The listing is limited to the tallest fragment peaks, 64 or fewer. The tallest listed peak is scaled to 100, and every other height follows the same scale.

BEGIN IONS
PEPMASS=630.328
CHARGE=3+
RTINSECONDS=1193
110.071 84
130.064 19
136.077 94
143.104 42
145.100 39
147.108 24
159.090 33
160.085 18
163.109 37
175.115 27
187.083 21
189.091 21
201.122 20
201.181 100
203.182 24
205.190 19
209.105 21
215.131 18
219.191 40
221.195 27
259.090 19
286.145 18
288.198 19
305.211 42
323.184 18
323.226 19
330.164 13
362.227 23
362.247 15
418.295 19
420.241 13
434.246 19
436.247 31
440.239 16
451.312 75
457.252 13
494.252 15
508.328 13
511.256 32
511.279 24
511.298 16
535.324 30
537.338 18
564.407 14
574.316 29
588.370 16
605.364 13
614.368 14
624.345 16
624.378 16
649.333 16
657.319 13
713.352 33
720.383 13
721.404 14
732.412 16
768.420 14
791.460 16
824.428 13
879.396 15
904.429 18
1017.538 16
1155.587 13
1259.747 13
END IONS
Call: [+304.2054]-MVNAALEEEM[+15.9949]K[+304.2054] (0.40) or something else (0.60)
Neutral mass: 1887.962 Da
Peak labels: whole tag at 305.21 | b1+ at 436.25 | y1+ at 451.31 | b2+ at 535.32 | precursor-H2O+++ at 624.35

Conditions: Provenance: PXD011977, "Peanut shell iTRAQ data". The sample originates from Arachis hypogaea. Experimental condition: run type: fraction series; material: shell; extract: high-pH reversed-phase peptide fraction; itraq channels: mixed treatment conditions. Proteins were digested with trypsin. The data come from TripleTOF 5600.